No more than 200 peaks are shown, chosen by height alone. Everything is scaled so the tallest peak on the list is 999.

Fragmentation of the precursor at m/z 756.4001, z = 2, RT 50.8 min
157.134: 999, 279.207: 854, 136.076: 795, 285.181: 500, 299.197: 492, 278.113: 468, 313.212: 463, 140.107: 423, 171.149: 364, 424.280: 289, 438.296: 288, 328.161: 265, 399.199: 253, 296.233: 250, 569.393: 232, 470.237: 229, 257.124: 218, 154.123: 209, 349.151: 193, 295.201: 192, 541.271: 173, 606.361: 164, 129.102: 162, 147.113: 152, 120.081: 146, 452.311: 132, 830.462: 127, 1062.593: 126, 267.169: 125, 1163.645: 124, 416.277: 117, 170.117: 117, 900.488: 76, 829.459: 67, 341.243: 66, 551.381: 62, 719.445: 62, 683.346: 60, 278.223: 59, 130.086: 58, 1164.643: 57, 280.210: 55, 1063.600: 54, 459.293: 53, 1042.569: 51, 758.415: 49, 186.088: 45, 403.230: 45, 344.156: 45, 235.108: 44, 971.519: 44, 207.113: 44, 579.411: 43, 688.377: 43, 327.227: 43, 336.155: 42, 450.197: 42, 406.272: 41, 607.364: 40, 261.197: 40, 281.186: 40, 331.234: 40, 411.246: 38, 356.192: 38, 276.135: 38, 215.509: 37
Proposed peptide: [+43.0058]-AAAAAAAAAAAAAAAGAAGK 90%
Modified residues: carbamylation on the N-terminus
Molecular formula: C62H106N22O22
Calculated monoisotopic mass: 1510.7852 Da
Precursor mass error: +0.3 ppm
Bond coverage: 11 of 19
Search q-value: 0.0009
Order not shown by the fragments: A1-A2, G16-G19
Marked peaks: y1-H2O at 129.102, y1-NH3 at 130.086, y1 at 147.113, b2 at 186.088, b3 at 257.124, b4 at 328.161, b5 at 399.199, y5 at 403.230, b6 at 470.237, b7 at 541.271, b9 at 683.346, y10 at 758.415, y11 at 829.459, y12 at 900.488, y13 at 971.519, y14 at 1042.569

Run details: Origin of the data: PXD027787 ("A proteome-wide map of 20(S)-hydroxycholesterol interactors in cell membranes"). The biological source of the sample is Mus musculus. Sample details: strain: NIH3T3; material: cell lysate; extract: biotinylated 20(S)-hydroxycholesterol probe pulldown. Digested with trypsin. Fragmentation was carried out by HCD.